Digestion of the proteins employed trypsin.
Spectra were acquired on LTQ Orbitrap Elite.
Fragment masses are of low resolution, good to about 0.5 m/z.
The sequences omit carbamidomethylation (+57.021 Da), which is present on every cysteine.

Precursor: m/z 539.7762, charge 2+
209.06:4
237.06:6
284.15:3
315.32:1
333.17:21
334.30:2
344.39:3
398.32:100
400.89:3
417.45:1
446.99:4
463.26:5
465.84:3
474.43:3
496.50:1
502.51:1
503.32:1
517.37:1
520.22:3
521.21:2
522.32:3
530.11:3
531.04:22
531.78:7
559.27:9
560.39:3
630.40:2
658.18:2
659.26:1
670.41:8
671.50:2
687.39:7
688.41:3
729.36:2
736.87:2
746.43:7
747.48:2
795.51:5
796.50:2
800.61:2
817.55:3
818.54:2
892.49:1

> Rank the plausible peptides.
1. WPHVPEWK	near certain, 98%

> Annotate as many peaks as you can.
m/z 333.17: y2
m/z 559.27: y4
m/z 795.51: y6
m/z 398.32: y6++
m/z 284.15: b2
m/z 520.22: b4
m/z 746.43: b6
m/z 531.04: parent-H2O++
m/z 560.39: y4 isotope
m/z 747.48: b6 isotope
m/z 796.50: y6 isotope

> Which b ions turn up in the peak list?
b2, b4 and b6.